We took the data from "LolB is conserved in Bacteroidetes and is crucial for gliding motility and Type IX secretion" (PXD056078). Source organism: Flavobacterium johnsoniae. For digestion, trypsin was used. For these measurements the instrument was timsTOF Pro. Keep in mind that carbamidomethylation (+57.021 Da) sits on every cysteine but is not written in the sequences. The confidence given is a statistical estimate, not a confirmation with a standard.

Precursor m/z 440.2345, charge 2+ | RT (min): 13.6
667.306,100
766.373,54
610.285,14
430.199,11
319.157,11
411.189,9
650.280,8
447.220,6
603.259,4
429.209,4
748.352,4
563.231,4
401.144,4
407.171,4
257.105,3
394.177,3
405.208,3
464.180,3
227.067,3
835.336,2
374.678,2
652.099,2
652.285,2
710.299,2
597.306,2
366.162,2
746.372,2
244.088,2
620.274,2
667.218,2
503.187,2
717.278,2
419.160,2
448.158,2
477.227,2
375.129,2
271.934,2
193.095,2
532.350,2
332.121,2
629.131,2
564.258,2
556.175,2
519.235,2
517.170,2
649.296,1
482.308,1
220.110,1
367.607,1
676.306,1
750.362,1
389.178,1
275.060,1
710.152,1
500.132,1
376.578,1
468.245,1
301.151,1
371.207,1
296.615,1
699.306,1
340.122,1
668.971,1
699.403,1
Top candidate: IVGYQDGK
Estimated probability: 0.99
Molecular formula: C39H62N10O13; Calculated mass: 878.4498 Da; Precursor error: +5.3 ppm; Intensity explained: 66%; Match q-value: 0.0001; From protein: SusC-like TonB-dependent receptor (Fjoh_2008, A5FIC5); Location: 260-267; Taxon: Flavobacterium johnsoniae; Residues the ladder does not order: D6-K8
Annotated peaks:
* 319.157 = y3+
* 447.220 = y4+
* 610.285 = y5+
* 667.306 = y6+
* 766.373 = y7+
* 301.151 = y3-H2O+
* 429.209 = y4-H2O+
* 430.199 = y4-NH3+
* 649.296 = y6-H2O+
* 650.280 = y6-NH3+
* 464.180 = int GYQD